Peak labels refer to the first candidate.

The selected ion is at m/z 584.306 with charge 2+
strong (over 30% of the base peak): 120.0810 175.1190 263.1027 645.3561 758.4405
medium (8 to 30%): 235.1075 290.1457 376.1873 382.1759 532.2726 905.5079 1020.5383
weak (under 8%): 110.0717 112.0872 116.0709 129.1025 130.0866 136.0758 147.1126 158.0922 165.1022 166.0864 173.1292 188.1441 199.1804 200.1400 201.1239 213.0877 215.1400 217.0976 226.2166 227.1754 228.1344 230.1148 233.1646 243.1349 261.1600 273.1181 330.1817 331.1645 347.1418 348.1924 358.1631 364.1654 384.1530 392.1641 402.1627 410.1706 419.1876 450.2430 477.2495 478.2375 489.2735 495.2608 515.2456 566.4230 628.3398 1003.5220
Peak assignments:
120.0810,imm. F
263.1027,b2
758.4405,y6
645.3561,y5
175.1190,y1
532.2726,y4
1020.5383,y8
290.1457,y2
235.1075,a2
905.5079,y7
382.1759,a3
376.1873,internal N(+0.98)FL
419.1876,y3
233.1646,internal FL-28
199.1804,internal LI-28
227.1754,internal LI
158.0922,y1-17
273.1181,y2-17
515.2456,y4-17
410.1706,b3
261.1600,internal FL
402.1627,y3-17
112.0872,imm. R-17
489.2735,internal N(+0.98)FLI
358.1631,internal LED
243.1349,internal LE
215.1400,internal LE-28
392.1641,b3-18
ID: FN(+0.98)FLILEDR
Estimated confidence: 0.50
Alternative assignments: FN(+0.98)FLLLEDR, 0.50
Neutral mass: 1166.597 Da

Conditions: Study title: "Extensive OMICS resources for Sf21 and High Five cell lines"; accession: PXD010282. Species in the dataset: Spodoptera frugiperda and Trichoplusia ni. Peptides were produced with trypsin as the protease. Processing: isotope clusters collapsed and converted to charge 1; other peaks left as measured.